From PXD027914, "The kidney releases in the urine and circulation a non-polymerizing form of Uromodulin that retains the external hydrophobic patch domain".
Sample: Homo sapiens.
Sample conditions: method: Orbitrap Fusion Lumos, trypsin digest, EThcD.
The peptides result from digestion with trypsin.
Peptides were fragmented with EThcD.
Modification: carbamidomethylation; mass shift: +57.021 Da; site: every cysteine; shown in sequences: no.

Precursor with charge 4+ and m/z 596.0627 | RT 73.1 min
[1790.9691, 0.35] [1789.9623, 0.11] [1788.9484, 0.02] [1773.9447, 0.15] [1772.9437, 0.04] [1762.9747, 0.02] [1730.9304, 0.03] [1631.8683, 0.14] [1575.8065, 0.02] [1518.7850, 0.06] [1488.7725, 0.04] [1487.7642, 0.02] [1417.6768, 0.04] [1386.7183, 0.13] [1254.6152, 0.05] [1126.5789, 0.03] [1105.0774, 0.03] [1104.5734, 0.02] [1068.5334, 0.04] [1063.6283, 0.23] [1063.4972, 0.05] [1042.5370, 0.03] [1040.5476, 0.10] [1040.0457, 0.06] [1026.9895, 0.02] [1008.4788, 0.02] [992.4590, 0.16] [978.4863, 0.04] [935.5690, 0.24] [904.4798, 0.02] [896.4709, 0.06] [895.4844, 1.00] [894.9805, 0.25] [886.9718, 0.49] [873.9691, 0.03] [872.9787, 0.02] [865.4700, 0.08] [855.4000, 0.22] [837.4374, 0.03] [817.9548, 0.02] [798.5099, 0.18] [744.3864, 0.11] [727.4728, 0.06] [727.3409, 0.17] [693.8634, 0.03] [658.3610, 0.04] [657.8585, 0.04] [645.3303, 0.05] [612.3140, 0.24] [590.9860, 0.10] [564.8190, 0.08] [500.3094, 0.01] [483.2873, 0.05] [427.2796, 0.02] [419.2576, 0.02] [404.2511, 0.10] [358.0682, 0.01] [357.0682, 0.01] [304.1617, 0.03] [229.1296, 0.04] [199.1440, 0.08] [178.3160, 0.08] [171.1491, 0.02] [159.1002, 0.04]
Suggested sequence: ASQSISSYLNWYQQKPGKAPK, 99%
PTMs: none
Theoretical neutral mass: 2380.2175 Da
Bond coverage: 9 of 20
Protein: Immunoglobulin kappa variable 1-39 (IGKV1-39, P01597)
Residues whose order the peaks leave open: A1-Q3, S4-S6, S7-N10, Q14-G17, A19-P20
Marked peaks:
m/z 904.4798: y15²⁺
m/z 427.2796: z4
m/z 419.2576: z8²⁺
m/z 483.2873: z9²⁺ +Q
m/z 564.8190: z10²⁺ +Y
m/z 657.8585: z11²⁺ +W
m/z 896.4709: z15²⁺
m/z 1040.0457: z18²⁺ +SIS
m/z 304.1617: c3 +ASQ
m/z 1068.5334: c10
m/z 1254.6152: c11 +W
m/z 1417.6768: c12 +Y
m/z 978.4863: c17²⁺
m/z 1042.5370: c18²⁺ +K
m/z 1126.5789: c20²⁺ +AP
m/z 658.3610: z11²⁺ iso1
m/z 1040.5476: z18²⁺ iso1